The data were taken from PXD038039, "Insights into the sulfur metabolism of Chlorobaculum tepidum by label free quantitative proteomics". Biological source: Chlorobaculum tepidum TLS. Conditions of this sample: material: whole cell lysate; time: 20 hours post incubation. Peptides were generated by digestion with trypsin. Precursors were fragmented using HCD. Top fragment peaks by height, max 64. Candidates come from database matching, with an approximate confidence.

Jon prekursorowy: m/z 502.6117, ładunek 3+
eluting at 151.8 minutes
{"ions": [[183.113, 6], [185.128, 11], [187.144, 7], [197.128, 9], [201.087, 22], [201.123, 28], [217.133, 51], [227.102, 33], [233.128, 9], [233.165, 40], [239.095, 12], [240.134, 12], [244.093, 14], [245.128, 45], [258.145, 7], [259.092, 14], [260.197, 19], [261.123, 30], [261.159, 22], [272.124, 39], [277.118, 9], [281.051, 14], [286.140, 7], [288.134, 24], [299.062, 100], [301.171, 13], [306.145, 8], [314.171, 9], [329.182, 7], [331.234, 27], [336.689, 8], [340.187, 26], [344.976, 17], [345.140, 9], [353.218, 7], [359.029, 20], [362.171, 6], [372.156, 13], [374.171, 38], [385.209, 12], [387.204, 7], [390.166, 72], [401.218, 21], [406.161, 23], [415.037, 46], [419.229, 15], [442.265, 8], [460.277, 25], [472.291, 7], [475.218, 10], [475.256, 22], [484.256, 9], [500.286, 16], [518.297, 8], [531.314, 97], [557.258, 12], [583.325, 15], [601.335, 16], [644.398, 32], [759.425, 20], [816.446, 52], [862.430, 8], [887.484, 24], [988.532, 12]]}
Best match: LFGTVTAGDIAEALK, 99%
Elemental formula: C68H112N16O22 | Calculated mass: 1504.8137 Da | Backbone bonds with an ion: 11 of 14 | Source protein: Large ribosomal subunit protein bL9 (rplI, Q8KAM4)
Matched peaks:
mz,ion
531.314,y5+
816.446,y8+
233.165,a2+
272.124,int AEA
644.398,y6+
331.234,y3+
460.277,y4+
288.134,int FGT-H2O
887.484,y9+
261.159,b2+
401.218,b4-H2O+
759.425,y7+
260.197,y2+
500.286,b5-H2O+
601.335,b6-H2O+
419.229,b4+
244.093,int AGD
240.134,int GTV-H2O
385.209,int IAEA
988.532,y10+
345.140,int TAGD
314.171,int IAE
518.297,b5+
862.430,b9+
442.265,y4-H2O+
306.145,int FGT
329.182,int VTAG
258.145,int GTV
286.140,int GDI